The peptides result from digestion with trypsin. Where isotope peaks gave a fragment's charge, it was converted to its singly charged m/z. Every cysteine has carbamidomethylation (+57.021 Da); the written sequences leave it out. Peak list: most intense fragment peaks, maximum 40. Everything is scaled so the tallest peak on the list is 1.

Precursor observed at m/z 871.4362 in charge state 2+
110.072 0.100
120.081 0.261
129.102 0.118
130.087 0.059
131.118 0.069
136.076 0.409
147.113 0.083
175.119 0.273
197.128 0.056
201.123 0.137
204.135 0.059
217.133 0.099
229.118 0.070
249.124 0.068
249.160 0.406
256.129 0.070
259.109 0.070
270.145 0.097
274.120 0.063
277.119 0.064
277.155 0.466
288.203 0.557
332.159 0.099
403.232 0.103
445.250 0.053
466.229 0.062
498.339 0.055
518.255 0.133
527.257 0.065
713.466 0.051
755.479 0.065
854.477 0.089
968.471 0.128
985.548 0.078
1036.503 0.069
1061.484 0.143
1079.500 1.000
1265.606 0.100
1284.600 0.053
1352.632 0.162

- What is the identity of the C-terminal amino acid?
  That is arginine (R).

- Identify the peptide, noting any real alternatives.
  {"YLLSSVPTTFDDDLR": "very strong, 99%"}

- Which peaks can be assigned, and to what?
  m/z 175.119: y1
m/z 288.203: y2
m/z 403.232: y3
m/z 518.255: y4
m/z 1079.500: y9
m/z 1265.606: y11
m/z 1352.632: y12
m/z 277.155: b2
m/z 1061.484: y9-H2O
m/z 249.160: a2
m/z 197.128: int VP
m/z 201.123: int LS
m/z 229.118: int DL
m/z 249.124: int TF
m/z 120.081: immonium F
m/z 136.076: immonium Y

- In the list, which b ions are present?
  b2.

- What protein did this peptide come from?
  E3 ubiquitin-protein ligase (LOC118271145, A0A9R0EW96, Spodoptera frugiperda), residues 527 to 541; the same sequence is also encoded elsewhere (other genes: 1).

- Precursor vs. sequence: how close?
  Theoretical m/z 871.4358; mass error +0.5 ppm.

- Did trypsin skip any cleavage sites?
  Missed sites: 0.